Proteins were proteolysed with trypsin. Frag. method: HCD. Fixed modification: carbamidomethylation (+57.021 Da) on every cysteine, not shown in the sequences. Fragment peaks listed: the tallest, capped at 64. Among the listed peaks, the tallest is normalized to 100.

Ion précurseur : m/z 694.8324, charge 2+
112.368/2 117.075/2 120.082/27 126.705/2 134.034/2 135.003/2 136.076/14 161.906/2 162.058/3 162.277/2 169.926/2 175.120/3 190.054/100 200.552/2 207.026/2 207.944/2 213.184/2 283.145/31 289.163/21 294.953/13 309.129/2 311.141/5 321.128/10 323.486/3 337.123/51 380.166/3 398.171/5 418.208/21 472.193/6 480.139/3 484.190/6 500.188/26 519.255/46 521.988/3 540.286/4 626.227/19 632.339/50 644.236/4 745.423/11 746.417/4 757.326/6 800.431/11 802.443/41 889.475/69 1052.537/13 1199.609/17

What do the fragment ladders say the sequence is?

From precursor m/z 694.8324 and charge 2+, the neutral mass comes to 1387.650 Da.

y ladder from the C-terminus, baseline water + proton = 19.018:
y1 175.120: +156.102 = R
y ion 289.163: +114.043 = a gap consistent with N, or G + G
y ion 418.208: +129.045 = E
y ion 519.255: +101.047 = T
y ion 632.339: +113.084 = L/I
y ion 745.423: +113.084 = L/I
y ion 802.443: +57.020 = G
y ion 889.475: +87.032 = S
y ion 1052.537: +163.062 = Y
y ion 1199.609: +147.072 = F
What remains between the final y ion and the whole peptide (MH+)? 189.05 = M(+15.99) with the terminal +42.01

b series | from N-terminus | start H+ (1.007):
b1 190.054: +189.047 = M(+15.99) with the terminal +42.01
b2 337.123: +147.069 = F
b3 500.188: +163.065 = Y
b5 644.236: +144.048 = a gap, perhaps G + S
b6 757.326: +113.090 = L/I

Together the steps give [Acetyl]-M[Oxidation]FYSGLLTE{114.043}R, with each open stretch written as its mass. Leu and Ile weigh the same, so both are written L.

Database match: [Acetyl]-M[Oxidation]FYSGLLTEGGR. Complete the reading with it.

The gap of 114.043 is GG, calculated 114.043.
Whole peptide: calculated 1387.644 Da, measured 1387.650.

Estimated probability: 0.99
Annotation: 120.082 [imm. F] | 136.076 [imm. Y] | 162.058 [a1] | 175.120 [y1] | 190.054 [b1] | 283.145 [int FY-CO] | 289.163 [y3] | 309.129 [a2] | 311.141 [int FY] | 337.123 [b2] | 398.171 [int FYS] | 418.208 [y4] | 472.193 [a3] | 500.188 [b3] | 519.255 [y5] | 626.227 [b5-H2O] | 632.339 [y6] | 644.236 [b5] | 745.423 [y7] | 757.326 [b6] | 802.443 [y8] | 889.475 [y9] | 1052.537 [y10] | 1199.609 [y11]